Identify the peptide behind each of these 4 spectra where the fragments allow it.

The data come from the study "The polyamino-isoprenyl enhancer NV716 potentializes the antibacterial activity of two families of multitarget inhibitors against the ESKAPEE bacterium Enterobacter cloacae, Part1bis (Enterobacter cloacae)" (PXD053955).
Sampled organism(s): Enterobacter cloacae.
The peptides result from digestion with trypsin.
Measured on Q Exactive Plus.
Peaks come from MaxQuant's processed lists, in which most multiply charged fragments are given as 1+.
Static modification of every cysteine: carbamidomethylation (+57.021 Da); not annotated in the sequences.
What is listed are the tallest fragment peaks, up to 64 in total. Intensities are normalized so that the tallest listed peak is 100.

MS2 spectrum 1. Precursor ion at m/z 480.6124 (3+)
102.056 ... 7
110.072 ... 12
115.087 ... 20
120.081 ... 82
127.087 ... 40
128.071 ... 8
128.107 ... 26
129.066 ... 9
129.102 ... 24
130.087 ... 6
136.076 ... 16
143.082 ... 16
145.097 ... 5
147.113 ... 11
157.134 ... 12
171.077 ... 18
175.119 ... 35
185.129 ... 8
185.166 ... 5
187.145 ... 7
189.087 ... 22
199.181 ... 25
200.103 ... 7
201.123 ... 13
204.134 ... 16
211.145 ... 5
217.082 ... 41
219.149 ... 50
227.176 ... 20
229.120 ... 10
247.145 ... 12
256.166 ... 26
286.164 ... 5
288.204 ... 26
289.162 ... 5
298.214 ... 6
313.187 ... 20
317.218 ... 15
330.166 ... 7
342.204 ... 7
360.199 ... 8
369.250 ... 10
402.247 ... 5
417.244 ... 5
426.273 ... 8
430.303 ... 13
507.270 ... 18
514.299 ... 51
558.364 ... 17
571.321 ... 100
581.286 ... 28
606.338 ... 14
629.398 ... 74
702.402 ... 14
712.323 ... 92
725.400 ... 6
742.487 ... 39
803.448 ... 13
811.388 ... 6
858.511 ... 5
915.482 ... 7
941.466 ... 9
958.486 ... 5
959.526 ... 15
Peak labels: imm. E at 102.056, a2 at 115.087, b2 at 143.082, y1 at 175.119, b3 at 256.166, y5++ at 286.164, y2 at 288.204, AIL internal at 298.214, LDT internal at 330.166, LLD internal at 342.204, b4 at 369.250, y3 at 417.244, y4 at 514.299, y5 at 571.321, y6-NH3 at 725.400, y8-NH3 at 941.466
Hits:
#1 AAILLDTK(+43.01)GPEIR, 90%
Calculated monoisotopic mass: 1438.8144 Da | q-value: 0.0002 | Order taken from the database: L5-K8

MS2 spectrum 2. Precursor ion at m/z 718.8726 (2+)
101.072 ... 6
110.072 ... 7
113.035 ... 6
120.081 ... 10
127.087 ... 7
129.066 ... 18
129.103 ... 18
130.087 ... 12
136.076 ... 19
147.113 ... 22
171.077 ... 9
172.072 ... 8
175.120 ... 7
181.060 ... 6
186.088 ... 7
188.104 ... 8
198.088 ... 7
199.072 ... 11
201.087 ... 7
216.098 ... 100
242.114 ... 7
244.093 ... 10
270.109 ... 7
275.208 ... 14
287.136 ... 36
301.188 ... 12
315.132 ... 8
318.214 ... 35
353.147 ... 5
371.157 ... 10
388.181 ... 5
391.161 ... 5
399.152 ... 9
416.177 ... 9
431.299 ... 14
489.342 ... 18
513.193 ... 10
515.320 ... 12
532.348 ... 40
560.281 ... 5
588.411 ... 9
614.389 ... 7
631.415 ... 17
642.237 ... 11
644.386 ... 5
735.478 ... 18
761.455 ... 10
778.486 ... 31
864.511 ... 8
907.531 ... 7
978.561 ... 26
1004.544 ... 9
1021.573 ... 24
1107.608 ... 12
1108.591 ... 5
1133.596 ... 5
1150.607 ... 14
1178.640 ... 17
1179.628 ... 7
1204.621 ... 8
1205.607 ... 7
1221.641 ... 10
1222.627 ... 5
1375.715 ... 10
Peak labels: imm. F at 120.081, y1-H2O at 129.103, y1-NH3 at 130.087, y1 at 147.113, NA internal at 186.088, a2 at 188.104, b2-H2O at 198.088, b2-NH3 at 199.072, AE internal at 201.087, b2 at 216.098, EN internal at 244.093, b3-NH3 at 270.109, b3 at 287.136, y2-NH3 at 301.188, NAE internal at 315.132, y2 at 318.214, a4 at 388.181, NEF internal at 391.161, b4-NH3 at 399.152, b4 at 416.177, y3 at 431.299, b5-NH3 at 513.193, y4-NH3 at 515.320, y4 at 532.348, y5-NH3 at 614.389, y5 at 631.415, b6-NH3 at 642.237, y6-NH3 at 761.455, y6 at 778.486, y7 at 907.531, y8-NH3 at 1004.544, y8 at 1021.573, y9-NH3 at 1133.596, y9 at 1150.607, y10-NH3 at 1204.621, y10 at 1221.641
Hits:
#1 TNAENEFVTIK(+43.01)K, 90%
Calculated monoisotopic mass: 1435.7307 Da | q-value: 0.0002 | Organism: Homo sapiens | Order taken from the database: T1-N2

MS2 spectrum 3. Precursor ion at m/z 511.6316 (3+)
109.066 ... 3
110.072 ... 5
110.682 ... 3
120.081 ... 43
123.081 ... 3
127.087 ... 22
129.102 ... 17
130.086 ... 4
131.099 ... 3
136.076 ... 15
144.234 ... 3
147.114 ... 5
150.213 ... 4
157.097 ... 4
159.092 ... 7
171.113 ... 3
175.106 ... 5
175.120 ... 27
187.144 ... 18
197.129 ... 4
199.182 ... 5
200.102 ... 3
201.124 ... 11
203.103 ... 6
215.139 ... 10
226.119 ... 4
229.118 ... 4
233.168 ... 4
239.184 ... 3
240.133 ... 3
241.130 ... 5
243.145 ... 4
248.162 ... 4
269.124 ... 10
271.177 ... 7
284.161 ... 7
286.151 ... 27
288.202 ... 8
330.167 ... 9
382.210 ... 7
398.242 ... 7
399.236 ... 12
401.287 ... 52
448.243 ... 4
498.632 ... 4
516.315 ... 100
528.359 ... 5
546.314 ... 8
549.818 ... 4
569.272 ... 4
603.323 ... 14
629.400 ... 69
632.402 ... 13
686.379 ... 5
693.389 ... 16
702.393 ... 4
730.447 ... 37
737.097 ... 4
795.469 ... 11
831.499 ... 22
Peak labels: imm. F at 120.081, GV-CO internal at 129.102, GV internal at 157.097, TT-CO internal at 175.106, y1 at 175.120, TL-CO internal at 187.144, TL-H2O internal at 197.129, VT internal at 201.124, TT internal at 203.103, TL internal at 215.139, LD internal at 229.118, b2-NH3 at 269.124, y2-NH3 at 271.177, b2 at 286.151, y2 at 288.202, TLD internal at 330.167, b3-NH3 at 382.210, b3 at 399.236, y3 at 401.287, y4 at 516.315, b5 at 603.323, y5 at 629.400, b6 at 702.393, y6 at 730.447, y7 at 831.499
Hits:
#1 NK(+43.01)LFGVTTLDIIR, 60%
#2 (+43.01)-NKLFGVTTLDIIR, 30%
The doubt is over which residue is modified.
Organism: Enterobacter cloacae

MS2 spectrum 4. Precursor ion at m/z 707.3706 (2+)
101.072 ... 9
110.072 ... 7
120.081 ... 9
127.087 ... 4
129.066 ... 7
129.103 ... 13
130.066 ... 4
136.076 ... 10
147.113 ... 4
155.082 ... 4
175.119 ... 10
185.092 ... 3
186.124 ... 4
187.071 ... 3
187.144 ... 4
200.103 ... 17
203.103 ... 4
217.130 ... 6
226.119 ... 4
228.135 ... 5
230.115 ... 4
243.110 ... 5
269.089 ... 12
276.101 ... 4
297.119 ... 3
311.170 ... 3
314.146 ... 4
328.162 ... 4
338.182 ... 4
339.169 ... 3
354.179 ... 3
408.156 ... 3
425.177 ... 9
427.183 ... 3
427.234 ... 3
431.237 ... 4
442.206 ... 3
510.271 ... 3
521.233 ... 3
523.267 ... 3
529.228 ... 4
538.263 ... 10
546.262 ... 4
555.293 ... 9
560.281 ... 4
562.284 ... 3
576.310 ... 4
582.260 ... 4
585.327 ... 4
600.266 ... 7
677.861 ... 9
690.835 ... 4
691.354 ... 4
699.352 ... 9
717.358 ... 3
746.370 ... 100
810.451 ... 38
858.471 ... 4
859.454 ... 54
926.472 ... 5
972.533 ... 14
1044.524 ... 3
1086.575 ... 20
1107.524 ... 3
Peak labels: a2 at 101.072, b2 at 129.066, y1-H2O at 129.103, y1 at 147.113, PS internal at 185.092, b3 at 200.103, NI internal at 228.135, TGA internal at 230.115, QN internal at 243.110, AQN internal at 314.146, b4 at 328.162, b5-NH3 at 425.177, AQNI internal at 427.234, b5 at 442.206, PSS(+27.99)TGA internal at 529.228, b6-NH3 at 538.263, b6 at 555.293, y6 at 562.284, y8 at 746.370, y9 at 859.454, y10 at 972.533, y11 at 1086.575
Hits:
#1 GAAQNIIPSS(+27.99)TGAAK, 55%
#2 GAAQNIIPSST(+27.99)GAAK, 25%
#3 something else, 20%
The doubt is over which residue is modified.